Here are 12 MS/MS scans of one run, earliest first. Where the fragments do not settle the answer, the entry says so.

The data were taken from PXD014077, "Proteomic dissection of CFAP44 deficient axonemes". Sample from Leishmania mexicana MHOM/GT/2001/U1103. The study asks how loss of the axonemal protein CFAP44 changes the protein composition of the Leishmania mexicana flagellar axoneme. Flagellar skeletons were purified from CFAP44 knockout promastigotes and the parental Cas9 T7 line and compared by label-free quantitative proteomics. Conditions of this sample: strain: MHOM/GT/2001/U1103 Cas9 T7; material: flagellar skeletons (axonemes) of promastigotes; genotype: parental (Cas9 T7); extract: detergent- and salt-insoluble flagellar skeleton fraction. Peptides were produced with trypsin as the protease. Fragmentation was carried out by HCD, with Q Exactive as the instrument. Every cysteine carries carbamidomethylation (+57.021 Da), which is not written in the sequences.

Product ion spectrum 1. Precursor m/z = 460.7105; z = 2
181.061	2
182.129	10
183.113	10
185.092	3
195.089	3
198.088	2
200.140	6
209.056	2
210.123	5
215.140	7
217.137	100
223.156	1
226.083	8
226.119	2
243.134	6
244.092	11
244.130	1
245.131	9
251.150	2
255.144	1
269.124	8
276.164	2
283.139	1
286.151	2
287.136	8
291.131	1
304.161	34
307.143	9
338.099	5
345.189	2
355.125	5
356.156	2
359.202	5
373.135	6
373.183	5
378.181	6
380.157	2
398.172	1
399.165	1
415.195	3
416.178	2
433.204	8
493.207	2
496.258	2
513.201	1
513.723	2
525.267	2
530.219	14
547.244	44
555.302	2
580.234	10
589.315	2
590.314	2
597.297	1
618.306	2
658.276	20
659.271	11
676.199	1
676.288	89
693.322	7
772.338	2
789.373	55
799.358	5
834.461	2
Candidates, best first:
#1 MLENEER (99%)
Fragment assignments:
181.061	2	?
182.129	10	?
183.113	10	?
185.092	3	?
195.089	3	?
198.088	2	?
200.140	6	?
209.056	2	?
210.123	5	?
215.140	7	int LE-CO
217.137	100	a2
223.156	1	?
226.083	8	int EN-H2O
226.119	2	?
243.134	6	int LE
244.092	11	int EN
244.130	1	?
245.131	9	b2
251.150	2	?
255.144	1	?
269.124	8	?
276.164	2	?
283.139	1	?
286.151	2	y2-H2O
287.136	8	y2-NH3
291.131	1	?
304.161	34	y2
307.143	9	?
338.099	5	?
345.189	2	?
355.125	5	int ENE-H2O
356.156	2	?
359.202	5	?
373.135	6	int ENE
373.183	5	?
378.181	6	?
380.157	2	?
398.172	1	?
399.165	1	?
415.195	3	y3-H2O
416.178	2	y3-NH3
433.204	8	y3
493.207	2	?
496.258	2	?
513.201	1	?
513.723	2	?
525.267	2	?
530.219	14	y4-NH3
547.244	44	y4
555.302	2	?
580.234	10	?
589.315	2	?
590.314	2	?
597.297	1	?
618.306	2	?
658.276	20	y5-H2O
659.271	11	?
676.199	1	?
676.288	89	y5
693.322	7	?
772.338	2	y6-NH3
789.373	55	y6
799.358	5	?
834.461	2	?

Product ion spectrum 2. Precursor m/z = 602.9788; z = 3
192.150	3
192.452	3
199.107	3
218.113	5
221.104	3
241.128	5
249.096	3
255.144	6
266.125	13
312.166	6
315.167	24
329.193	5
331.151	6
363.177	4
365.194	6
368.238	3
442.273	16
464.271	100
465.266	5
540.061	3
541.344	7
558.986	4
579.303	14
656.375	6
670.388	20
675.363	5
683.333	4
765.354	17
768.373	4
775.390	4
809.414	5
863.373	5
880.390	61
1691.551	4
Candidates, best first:
#1 LQHRDDDTREVLGPR (99%)
Fragment assignments:
192.150	3	?
192.452	3	?
199.107	3	?
218.113	5	?
221.104	3	?
241.128	5	?
249.096	3	?
255.144	6	y2-NH3
266.125	13	int QH
312.166	6	y3-NH3
315.167	24	?
329.193	5	y3
331.151	6	?
363.177	4	?
365.194	6	?
368.238	3	?
442.273	16	y4
464.271	100	y8 2+
465.266	5	?
540.061	3	?
541.344	7	y5
558.986	4	?
579.303	14	y10 2+
656.375	6	?
670.388	20	y6
675.363	5	?
683.333	4	b11 2+
765.354	17	b6
768.373	4	b13 2+
775.390	4	?
809.414	5	?
863.373	5	b7-NH3
880.390	61	b7
1691.551	4	?

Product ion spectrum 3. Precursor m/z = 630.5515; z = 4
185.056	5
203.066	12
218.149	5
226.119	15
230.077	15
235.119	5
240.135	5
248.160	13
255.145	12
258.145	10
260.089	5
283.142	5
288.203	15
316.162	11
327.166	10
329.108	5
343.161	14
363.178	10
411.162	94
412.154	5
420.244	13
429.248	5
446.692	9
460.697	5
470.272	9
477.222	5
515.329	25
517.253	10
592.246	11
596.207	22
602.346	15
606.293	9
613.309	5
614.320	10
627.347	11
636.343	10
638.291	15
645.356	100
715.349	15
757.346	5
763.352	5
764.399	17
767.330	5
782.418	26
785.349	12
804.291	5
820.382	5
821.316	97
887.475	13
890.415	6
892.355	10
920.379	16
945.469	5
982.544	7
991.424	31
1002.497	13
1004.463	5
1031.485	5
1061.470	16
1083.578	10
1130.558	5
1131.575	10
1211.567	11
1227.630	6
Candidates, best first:
#1 PQHNDGGDVAVSDGSTSLHPQTATK (99%)
Fragment assignments:
185.056	5	int SD-H2O
203.066	12	int SD
218.149	5	?
226.119	15	b2
230.077	15	int ND
235.119	5	int HP
240.135	5	int AVS-H2O
248.160	13	y2
255.145	12	?
258.145	10	int AVS
260.089	5	int SDG
283.142	5	?
288.203	15	?
316.162	11	?
327.166	10	int PQT
329.108	5	?
343.161	14	int GDVA
363.178	10	b3
411.162	94	b8 2+
412.154	5	?
420.244	13	y4
429.248	5	?
446.692	9	?
460.697	5	b9 2+
470.272	9	?
477.222	5	b4
515.329	25	?
517.253	10	?
592.246	11	b5
596.207	22	?
602.346	15	?
606.293	9	?
613.309	5	?
614.320	10	y12 2+
627.347	11	y6-H2O
636.343	10	?
638.291	15	?
645.356	100	y6
715.349	15	y14 2+
757.346	5	?
763.352	5	?
764.399	17	y7-H2O
767.330	5	?
782.418	26	y7
785.349	12	?
804.291	5	b8-NH3
820.382	5	?
821.316	97	b8
887.475	13	?
890.415	6	?
892.355	10	?
920.379	16	b9
945.469	5	?
982.544	7	?
991.424	31	b10
1002.497	13	?
1004.463	5	?
1031.485	5	?
1061.470	16	?
1083.578	10	y10
1130.558	5	?
1131.575	10	?
1211.567	11	y24 2+
1227.630	6	y12

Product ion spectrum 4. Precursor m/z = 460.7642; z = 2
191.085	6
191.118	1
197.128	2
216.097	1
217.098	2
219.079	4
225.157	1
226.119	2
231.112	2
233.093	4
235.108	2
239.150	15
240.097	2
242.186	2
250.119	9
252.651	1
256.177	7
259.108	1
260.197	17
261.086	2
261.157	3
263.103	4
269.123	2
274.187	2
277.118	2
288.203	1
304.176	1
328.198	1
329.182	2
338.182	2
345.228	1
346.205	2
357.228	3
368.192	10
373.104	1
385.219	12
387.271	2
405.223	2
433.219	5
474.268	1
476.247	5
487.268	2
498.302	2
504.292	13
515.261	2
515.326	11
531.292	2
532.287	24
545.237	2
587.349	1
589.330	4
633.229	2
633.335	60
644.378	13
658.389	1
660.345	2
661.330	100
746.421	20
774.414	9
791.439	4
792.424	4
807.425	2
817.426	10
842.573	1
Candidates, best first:
#1 VREFELK (90%)
Fragment assignments:
191.085	6	?
191.118	1	?
197.128	2	?
216.097	1	?
217.098	2	?
219.079	4	?
225.157	1	?
226.119	2	?
231.112	2	?
233.093	4	?
235.108	2	?
239.150	15	b2-NH3
240.097	2	?
242.186	2	y2-H2O
250.119	9	?
252.651	1	?
256.177	7	b2
259.108	1	int EF-H2O
260.197	17	y2
261.086	2	?
261.157	3	?
263.103	4	?
269.123	2	?
274.187	2	?
277.118	2	int EF
288.203	1	?
304.176	1	?
328.198	1	?
329.182	2	?
338.182	2	?
345.228	1	?
346.205	2	?
357.228	3	a3
368.192	10	b3-NH3
373.104	1	?
385.219	12	b3
387.271	2	?
405.223	2	?
433.219	5	int REF
474.268	1	?
476.247	5	?
487.268	2	?
498.302	2	?
504.292	13	a4
515.261	2	b4-NH3
515.326	11	?
531.292	2	?
532.287	24	b4
545.237	2	?
587.349	1	?
589.330	4	?
633.229	2	?
633.335	60	a5
644.378	13	?
658.389	1	?
660.345	2	?
661.330	100	b5
746.421	20	a6
774.414	9	b6
791.439	4	?
792.424	4	?
807.425	2	?
817.426	10	?
842.573	1	?

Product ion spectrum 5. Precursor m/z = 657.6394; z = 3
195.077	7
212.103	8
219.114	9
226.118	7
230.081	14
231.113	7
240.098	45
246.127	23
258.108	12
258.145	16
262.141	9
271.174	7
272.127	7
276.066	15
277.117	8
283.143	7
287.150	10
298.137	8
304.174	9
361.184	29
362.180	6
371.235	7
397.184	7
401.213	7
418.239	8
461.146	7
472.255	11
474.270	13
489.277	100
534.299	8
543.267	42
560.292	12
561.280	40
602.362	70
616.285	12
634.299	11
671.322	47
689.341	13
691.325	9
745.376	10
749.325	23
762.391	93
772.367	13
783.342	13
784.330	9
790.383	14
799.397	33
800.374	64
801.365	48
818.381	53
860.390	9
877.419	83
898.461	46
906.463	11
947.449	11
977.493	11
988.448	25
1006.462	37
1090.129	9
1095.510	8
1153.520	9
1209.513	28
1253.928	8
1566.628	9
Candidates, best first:
#1 EQFRQEFEDCIARDK (99%)
Fragment assignments:
195.077	7	?
212.103	8	?
219.114	9	?
226.118	7	?
230.081	14	?
231.113	7	?
240.098	45	b2-H2O
246.127	23	?
258.108	12	b2
258.145	16	?
262.141	9	y2
271.174	7	?
272.127	7	?
276.066	15	int DC
277.117	8	int EF
283.143	7	?
287.150	10	?
298.137	8	?
304.174	9	int FR
361.184	29	?
362.180	6	?
371.235	7	?
397.184	7	?
401.213	7	y3-NH3
418.239	8	y3
461.146	7	?
472.255	11	y4-NH3
474.270	13	?
489.277	100	y4
534.299	8	?
543.267	42	b4-H2O
560.292	12	int QFRQ
561.280	40	b4
602.362	70	y5
616.285	12	?
634.299	11	?
671.322	47	b5-H2O
689.341	13	b5
691.325	9	?
745.376	10	y6-NH3
749.325	23	?
762.391	93	y6
772.367	13	?
783.342	13	?
784.330	9	?
790.383	14	a6
799.397	33	?
800.374	64	b6-H2O
801.365	48	?
818.381	53	b6
860.390	9	y7-NH3
877.419	83	y7
898.461	46	?
906.463	11	?
947.449	11	b7-H2O
977.493	11	?
988.448	25	y8-H2O
1006.462	37	y8
1090.129	9	?
1095.510	8	?
1153.520	9	y9
1209.513	28	b9
1253.928	8	?
1566.628	9	?

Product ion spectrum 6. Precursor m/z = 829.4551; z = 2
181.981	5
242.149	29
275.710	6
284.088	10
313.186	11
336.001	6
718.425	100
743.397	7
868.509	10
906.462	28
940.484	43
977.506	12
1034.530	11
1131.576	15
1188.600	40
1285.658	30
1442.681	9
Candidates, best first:
#1 LQAVQERDPAYVLR (60%)
#2 anything else (40%)
Fragment assignments:
181.981	5	?
242.149	29	b2
275.710	6	?
284.088	10	?
313.186	11	b3
336.001	6	?
718.425	100	y6
743.397	7	?
868.509	10	?
906.462	28	?
940.484	43	b8
977.506	12	?
1034.530	11	?
1131.576	15	?
1188.600	40	?
1285.658	30	?
1442.681	9	?
Likely also present: EGDAPGPGAYTGEIAPR, charge 2, m/z 829.40; its peaks: y8 906.462, y9 977.506, y10 1034.530, y11 1131.576, y12 1188.600, y13 1285.658

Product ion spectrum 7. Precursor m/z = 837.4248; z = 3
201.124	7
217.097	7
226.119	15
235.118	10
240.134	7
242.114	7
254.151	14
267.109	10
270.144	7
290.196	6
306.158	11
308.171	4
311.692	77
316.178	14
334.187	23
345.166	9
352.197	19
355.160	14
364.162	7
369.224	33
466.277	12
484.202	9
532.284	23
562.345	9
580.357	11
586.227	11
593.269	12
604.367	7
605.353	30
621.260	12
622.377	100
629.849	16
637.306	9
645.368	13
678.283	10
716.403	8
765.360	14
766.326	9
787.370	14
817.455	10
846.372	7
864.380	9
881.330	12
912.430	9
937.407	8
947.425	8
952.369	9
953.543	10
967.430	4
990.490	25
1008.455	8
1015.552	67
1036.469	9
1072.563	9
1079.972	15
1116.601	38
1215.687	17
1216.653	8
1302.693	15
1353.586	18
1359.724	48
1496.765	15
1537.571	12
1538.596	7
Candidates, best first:
#1 ASLSTAPAADEHGSVTPTTALGSAAAR (90%)
Fragment assignments:
201.124	7	?
217.097	7	?
226.119	15	?
235.118	10	?
240.134	7	int APA
242.114	7	?
254.151	14	b3-H2O
267.109	10	?
270.144	7	int TAP
290.196	6	?
306.158	11	?
308.171	4	?
311.692	77	?
316.178	14	?
334.187	23	?
345.166	9	?
352.197	19	?
355.160	14	int PAAD
364.162	7	?
369.224	33	?
466.277	12	?
484.202	9	int PAADE
532.284	23	y6
562.345	9	?
580.357	11	?
586.227	11	?
593.269	12	?
604.367	7	?
605.353	30	?
621.260	12	int PAADEH
622.377	100	?
629.849	16	?
637.306	9	?
645.368	13	y7
678.283	10	?
716.403	8	y8
765.360	14	?
766.326	9	?
787.370	14	?
817.455	10	y9
846.372	7	?
864.380	9	?
881.330	12	?
912.430	9	?
937.407	8	?
947.425	8	?
952.369	9	?
953.543	10	?
967.430	4	?
990.490	25	y21 2+
1008.455	8	?
1015.552	67	y11
1036.469	9	?
1072.563	9	?
1079.972	15	?
1116.601	38	y12
1215.687	17	y13
1216.653	8	?
1302.693	15	y14
1353.586	18	?
1359.724	48	y15
1496.765	15	y16
1537.571	12	?
1538.596	7	?
Likely also present: ITHPQGGMDAPYFEDNDPRPPR, charge 3, m/z 837.39; its peaks: b3 352.197, y3 369.224, y5 622.377, b10 1008.455

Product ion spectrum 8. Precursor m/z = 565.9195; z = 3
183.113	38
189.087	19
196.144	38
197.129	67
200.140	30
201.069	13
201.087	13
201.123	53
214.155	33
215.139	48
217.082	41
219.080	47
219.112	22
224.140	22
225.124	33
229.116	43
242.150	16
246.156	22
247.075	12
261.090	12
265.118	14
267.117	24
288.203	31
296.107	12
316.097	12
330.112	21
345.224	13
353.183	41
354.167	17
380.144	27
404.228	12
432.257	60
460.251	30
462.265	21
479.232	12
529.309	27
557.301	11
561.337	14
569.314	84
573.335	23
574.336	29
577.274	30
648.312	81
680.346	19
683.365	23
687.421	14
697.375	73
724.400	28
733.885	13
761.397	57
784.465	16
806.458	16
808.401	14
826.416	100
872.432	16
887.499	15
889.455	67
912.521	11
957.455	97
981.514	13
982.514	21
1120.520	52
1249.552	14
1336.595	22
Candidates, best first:
#1 LDMSEYMEQHSVAR (99%)
Fragment assignments:
183.113	38	?
189.087	19	?
196.144	38	?
197.129	67	?
200.140	30	?
201.069	13	?
201.087	13	?
201.123	53	a2
214.155	33	?
215.139	48	?
217.082	41	?
219.080	47	?
219.112	22	?
224.140	22	?
225.124	33	?
229.116	43	b2
242.150	16	?
246.156	22	y2
247.075	12	?
261.090	12	?
265.118	14	?
267.117	24	?
288.203	31	?
296.107	12	?
316.097	12	?
330.112	21	?
345.224	13	y3
353.183	41	?
354.167	17	?
380.144	27	int SEY
404.228	12	?
432.257	60	y4
460.251	30	?
462.265	21	?
479.232	12	y8 2+
529.309	27	?
557.301	11	?
561.337	14	?
569.314	84	y5
573.335	23	?
574.336	29	?
577.274	30	?
648.312	81	?
680.346	19	y6-NH3
683.365	23	?
687.421	14	?
697.375	73	y6
724.400	28	?
733.885	13	?
761.397	57	?
784.465	16	?
806.458	16	?
808.401	14	y7-H2O
826.416	100	y7
872.432	16	?
887.499	15	?
889.455	67	?
912.521	11	?
957.455	97	y8
981.514	13	?
982.514	21	?
1120.520	52	y9
1249.552	14	y10
1336.595	22	y11

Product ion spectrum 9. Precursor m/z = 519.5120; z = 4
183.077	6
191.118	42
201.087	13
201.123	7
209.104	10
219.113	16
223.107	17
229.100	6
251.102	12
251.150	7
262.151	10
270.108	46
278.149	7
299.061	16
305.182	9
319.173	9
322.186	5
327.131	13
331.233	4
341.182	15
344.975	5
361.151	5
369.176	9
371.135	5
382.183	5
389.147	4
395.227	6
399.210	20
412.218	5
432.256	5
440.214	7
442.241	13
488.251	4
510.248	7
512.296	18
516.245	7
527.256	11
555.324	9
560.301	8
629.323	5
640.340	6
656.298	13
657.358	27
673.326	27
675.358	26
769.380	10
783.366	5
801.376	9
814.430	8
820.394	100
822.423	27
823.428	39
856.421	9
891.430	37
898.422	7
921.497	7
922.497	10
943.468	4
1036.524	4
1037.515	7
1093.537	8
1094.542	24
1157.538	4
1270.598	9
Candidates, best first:
#1 YSLTGRPDEIECVLHASK (90%)
Fragment assignments:
183.077	6	?
191.118	42	?
201.087	13	?
201.123	7	?
209.104	10	?
219.113	16	?
223.107	17	a2
229.100	6	?
251.102	12	b2
251.150	7	?
262.151	10	?
270.108	46	?
278.149	7	?
299.061	16	?
305.182	9	y3
319.173	9	?
322.186	5	?
327.131	13	?
331.233	4	?
341.182	15	?
344.975	5	?
361.151	5	?
369.176	9	?
371.135	5	?
382.183	5	?
389.147	4	?
395.227	6	?
399.210	20	?
412.218	5	?
432.256	5	?
440.214	7	?
442.241	13	y4
488.251	4	?
510.248	7	b9 2+
512.296	18	?
516.245	7	?
527.256	11	?
555.324	9	y5
560.301	8	?
629.323	5	?
640.340	6	?
656.298	13	?
657.358	27	?
673.326	27	?
675.358	26	?
769.380	10	?
783.366	5	?
801.376	9	?
814.430	8	y7
820.394	100	?
822.423	27	?
823.428	39	?
856.421	9	y15 2+
891.430	37	?
898.422	7	?
921.497	7	?
922.497	10	?
943.468	4	y8
1036.524	4	?
1037.515	7	?
1093.537	8	?
1094.542	24	?
1157.538	4	?
1270.598	9	?

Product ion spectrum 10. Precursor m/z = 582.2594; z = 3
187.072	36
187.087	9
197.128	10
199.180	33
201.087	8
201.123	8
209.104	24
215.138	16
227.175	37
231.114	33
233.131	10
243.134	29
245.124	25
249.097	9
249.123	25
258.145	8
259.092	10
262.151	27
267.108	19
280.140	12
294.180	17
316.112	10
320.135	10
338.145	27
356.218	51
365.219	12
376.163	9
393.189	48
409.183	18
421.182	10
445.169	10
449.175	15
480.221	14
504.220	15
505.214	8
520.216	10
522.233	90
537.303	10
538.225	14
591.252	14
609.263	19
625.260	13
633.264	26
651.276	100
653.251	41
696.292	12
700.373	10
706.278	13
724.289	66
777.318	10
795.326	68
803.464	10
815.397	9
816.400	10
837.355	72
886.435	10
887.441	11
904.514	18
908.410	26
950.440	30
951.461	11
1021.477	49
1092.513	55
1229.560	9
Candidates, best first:
#1 DAEAEHAALWEEMSR (99%)
Fragment assignments:
187.072	36	b2
187.087	9	?
197.128	10	?
199.180	33	?
201.087	8	int AE
201.123	8	?
209.104	24	int HA
215.138	16	?
227.175	37	?
231.114	33	?
233.131	10	?
243.134	29	?
245.124	25	y2-NH3
249.097	9	int EH-H2O
249.123	25	?
258.145	8	?
259.092	10	int EE
262.151	27	y2
267.108	19	int EH
280.140	12	int HAA
294.180	17	?
316.112	10	b3
320.135	10	int AEH-H2O
338.145	27	int AEH
356.218	51	?
365.219	12	?
376.163	9	y3-NH3
393.189	48	y3
409.183	18	int AEHA
421.182	10	?
445.169	10	int WEE
449.175	15	?
480.221	14	?
504.220	15	y4-H2O
505.214	8	?
520.216	10	?
522.233	90	y4
537.303	10	?
538.225	14	?
591.252	14	?
609.263	19	?
625.260	13	a6
633.264	26	y5-H2O
651.276	100	y5
653.251	41	b6
696.292	12	a7
700.373	10	?
706.278	13	b7-H2O
724.289	66	b7
777.318	10	b8-H2O
795.326	68	b8
803.464	10	?
815.397	9	?
816.400	10	?
837.355	72	y6
886.435	10	?
887.441	11	?
904.514	18	?
908.410	26	b9
950.440	30	y7
951.461	11	?
1021.477	49	y8
1092.513	55	y9
1229.560	9	?
Likely also present: EFADYTAAFK, charge 2, m/z 581.78; its peaks: y2 294.180, y3 365.219, y5 537.303, y7 815.397, y8 886.435

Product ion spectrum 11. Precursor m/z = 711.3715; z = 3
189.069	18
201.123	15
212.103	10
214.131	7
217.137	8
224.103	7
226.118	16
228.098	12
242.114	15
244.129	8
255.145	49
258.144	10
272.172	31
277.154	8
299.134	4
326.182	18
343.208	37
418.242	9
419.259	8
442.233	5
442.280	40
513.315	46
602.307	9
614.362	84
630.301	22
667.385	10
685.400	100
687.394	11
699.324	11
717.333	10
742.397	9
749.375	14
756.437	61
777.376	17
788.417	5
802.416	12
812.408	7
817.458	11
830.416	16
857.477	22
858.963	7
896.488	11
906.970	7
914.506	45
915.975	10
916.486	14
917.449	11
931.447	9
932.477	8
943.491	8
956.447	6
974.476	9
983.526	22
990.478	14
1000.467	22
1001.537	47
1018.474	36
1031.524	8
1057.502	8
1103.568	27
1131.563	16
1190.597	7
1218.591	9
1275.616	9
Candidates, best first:
#1 GMIDGRFPGSLSGTAATAVAPR (99%)
Fragment assignments:
189.069	18	b2
201.123	15	int SL
212.103	10	?
214.131	7	int GR
217.137	8	?
224.103	7	int PGS-H2O
226.118	16	int TAA-H2O
228.098	12	?
242.114	15	int PGS
244.129	8	int TAA
255.145	49	y2-NH3
258.144	10	int GSL
272.172	31	y2
277.154	8	?
299.134	4	?
326.182	18	y3-NH3
343.208	37	y3
418.242	9	?
419.259	8	?
442.233	5	int PGSLS
442.280	40	y4
513.315	46	y5
602.307	9	a6
614.362	84	y6
630.301	22	b6
667.385	10	y7-H2O
685.400	100	y7
687.394	11	?
699.324	11	?
717.333	10	?
742.397	9	?
749.375	14	a7
756.437	61	y8
777.376	17	b7
788.417	5	?
802.416	12	?
812.408	7	?
817.458	11	?
830.416	16	?
857.477	22	y9
858.963	7	?
896.488	11	y10-H2O
906.970	7	y19-H2O 2+
914.506	45	y10
915.975	10	y19 2+
916.486	14	?
917.449	11	?
931.447	9	b9
932.477	8	?
943.491	8	?
956.447	6	?
974.476	9	?
983.526	22	y11-H2O
990.478	14	a10
1000.467	22	b10-H2O
1001.537	47	y11
1018.474	36	b10
1031.524	8	?
1057.502	8	?
1103.568	27	a11
1131.563	16	b11
1190.597	7	a12
1218.591	9	b12
1275.616	9	b13

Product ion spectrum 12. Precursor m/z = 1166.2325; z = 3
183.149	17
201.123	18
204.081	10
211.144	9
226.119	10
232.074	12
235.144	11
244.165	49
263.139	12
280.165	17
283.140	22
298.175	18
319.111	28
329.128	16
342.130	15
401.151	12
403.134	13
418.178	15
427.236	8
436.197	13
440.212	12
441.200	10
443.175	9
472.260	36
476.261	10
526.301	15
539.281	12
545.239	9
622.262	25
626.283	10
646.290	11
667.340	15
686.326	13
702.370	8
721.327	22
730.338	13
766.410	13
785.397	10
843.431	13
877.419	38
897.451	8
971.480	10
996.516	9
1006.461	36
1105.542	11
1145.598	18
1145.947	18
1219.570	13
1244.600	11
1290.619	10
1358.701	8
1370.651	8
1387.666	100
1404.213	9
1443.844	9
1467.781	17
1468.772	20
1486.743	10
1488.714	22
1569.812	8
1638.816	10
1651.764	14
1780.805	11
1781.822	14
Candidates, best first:
#1 RITDEDIQSSVLEIMGSNVSTCYIVCPANPK (90%)
Fragment assignments:
183.149	17	?
201.123	18	?
204.081	10	?
211.144	9	?
226.119	10	?
232.074	12	?
235.144	11	?
244.165	49	y2
263.139	12	?
280.165	17	?
283.140	22	?
298.175	18	?
319.111	28	?
329.128	16	?
342.130	15	?
401.151	12	?
403.134	13	?
418.178	15	?
427.236	8	?
436.197	13	?
440.212	12	?
441.200	10	?
443.175	9	?
472.260	36	?
476.261	10	?
526.301	15	y5
539.281	12	?
545.239	9	?
622.262	25	?
626.283	10	?
646.290	11	?
667.340	15	?
686.326	13	y6
702.370	8	?
721.327	22	?
730.338	13	b6
766.410	13	?
785.397	10	y7
843.431	13	b7
877.419	38	?
897.451	8	?
971.480	10	b8
996.516	9	?
1006.461	36	?
1105.542	11	?
1145.598	18	?
1145.947	18	?
1219.570	13	?
1244.600	11	b11
1290.619	10	?
1358.701	8	?
1370.651	8	?
1387.666	100	?
1404.213	9	?
1443.844	9	?
1467.781	17	?
1468.772	20	?
1486.743	10	b13
1488.714	22	?
1569.812	8	?
1638.816	10	?
1651.764	14	?
1780.805	11	?
1781.822	14	?